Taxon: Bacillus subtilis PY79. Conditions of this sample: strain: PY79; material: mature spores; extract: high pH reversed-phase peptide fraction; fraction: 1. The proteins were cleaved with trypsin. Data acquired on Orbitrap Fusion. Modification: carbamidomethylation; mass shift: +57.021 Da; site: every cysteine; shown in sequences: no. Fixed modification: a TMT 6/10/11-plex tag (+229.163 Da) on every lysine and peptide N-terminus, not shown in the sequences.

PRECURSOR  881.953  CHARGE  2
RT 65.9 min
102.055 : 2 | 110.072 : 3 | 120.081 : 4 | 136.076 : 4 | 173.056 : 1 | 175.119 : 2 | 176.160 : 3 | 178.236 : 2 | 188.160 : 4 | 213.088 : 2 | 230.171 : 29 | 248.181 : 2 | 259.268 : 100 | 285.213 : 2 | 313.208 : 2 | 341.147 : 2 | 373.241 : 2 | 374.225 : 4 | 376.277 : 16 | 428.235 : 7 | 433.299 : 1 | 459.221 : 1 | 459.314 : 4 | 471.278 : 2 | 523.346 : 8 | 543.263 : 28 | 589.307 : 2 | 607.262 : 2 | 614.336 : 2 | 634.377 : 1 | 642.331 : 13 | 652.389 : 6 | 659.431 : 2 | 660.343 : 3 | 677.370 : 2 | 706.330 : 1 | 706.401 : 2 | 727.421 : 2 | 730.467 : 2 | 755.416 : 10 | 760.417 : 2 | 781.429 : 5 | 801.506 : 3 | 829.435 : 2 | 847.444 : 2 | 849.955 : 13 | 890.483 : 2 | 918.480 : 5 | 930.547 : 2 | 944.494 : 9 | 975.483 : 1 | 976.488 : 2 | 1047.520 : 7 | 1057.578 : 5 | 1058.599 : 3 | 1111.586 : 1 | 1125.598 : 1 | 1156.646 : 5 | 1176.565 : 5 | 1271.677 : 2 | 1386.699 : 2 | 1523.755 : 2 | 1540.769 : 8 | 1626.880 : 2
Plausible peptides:
- M[+15.9949]DDVIYEEFK	high, 99%
Bonds covered: 9 of 9
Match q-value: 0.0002
Protein's organism: Bacillus subtilis
Precursor neutral mass: 1761.891 Da
Assigned peaks: 102.055 (E immonium); 120.081 (F immonium); 136.076 (Y immonium); 230.171 (whole tag); 376.277 (y1+); 428.235 (b2-CH4SO+); 523.346 (y2+); 543.263 (b3-CH4SO+); 607.262 (b3+); 634.377 (y3-H2O+); 642.331 (b4-CH4SO+); 652.389 (y3+); 706.330 (b4+); 755.416 (b5-CH4SO+); 781.429 (y4+); 849.955 (precursor-CH4SO++); 918.480 (b6-CH4SO+); 944.494 (y5+); 1047.520 (b7-CH4SO+); 1057.578 (y6+); 1156.646 (y7+); 1176.565 (b8-CH4SO+); 1271.677 (y8+); 1386.699 (y9+)